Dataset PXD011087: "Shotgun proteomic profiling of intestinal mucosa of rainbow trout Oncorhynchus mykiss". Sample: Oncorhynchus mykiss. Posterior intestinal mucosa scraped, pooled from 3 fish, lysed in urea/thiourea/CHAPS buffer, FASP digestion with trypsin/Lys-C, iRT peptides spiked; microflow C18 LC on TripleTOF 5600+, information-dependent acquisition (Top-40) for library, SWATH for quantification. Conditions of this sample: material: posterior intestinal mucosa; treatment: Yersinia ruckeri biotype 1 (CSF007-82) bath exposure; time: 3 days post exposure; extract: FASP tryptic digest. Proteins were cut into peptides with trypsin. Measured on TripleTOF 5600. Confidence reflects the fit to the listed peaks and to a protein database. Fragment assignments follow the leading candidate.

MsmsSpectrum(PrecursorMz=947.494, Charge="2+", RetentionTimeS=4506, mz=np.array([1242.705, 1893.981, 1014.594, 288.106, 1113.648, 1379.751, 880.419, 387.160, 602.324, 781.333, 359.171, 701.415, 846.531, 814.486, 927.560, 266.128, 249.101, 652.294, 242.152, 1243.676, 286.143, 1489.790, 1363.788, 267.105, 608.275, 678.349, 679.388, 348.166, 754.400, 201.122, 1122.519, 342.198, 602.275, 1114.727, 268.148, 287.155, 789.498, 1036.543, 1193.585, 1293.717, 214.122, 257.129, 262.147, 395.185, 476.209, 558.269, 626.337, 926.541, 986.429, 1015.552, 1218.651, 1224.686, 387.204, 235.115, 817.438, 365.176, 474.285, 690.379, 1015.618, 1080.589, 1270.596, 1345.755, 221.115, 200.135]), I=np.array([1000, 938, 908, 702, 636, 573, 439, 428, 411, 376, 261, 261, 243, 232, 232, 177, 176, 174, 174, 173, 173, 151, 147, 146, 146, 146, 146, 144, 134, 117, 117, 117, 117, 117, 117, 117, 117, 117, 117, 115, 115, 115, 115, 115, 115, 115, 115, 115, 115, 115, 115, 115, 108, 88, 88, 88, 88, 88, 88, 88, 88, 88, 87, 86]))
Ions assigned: 201.122 int SL, 288.106 b2, 359.171 a3, 602.324 y5, 652.294 b5, 690.379 y12++, 754.400 y13++, 781.333 b6, 814.486 y7, 927.560 y8, 1014.594 y9, 1113.648 y10, 1193.585 b10, 1224.686 y11-H2O, 1242.705 y11, 1379.751 y12, 1489.790 y13-H2O, 1893.981 precursor
What it could be:
* [Acetyl]-MNVQHEVSLLVGEIQR (prob. 99%)
Formula: C81H136N24O26S
Theoretical neutral mass: 1892.9778 Da
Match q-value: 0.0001
Protein match: Costars family protein ABRACL (CF115, C1BEZ5)
Species: Oncorhynchus mykiss
Neutral mass: 1892.973 Da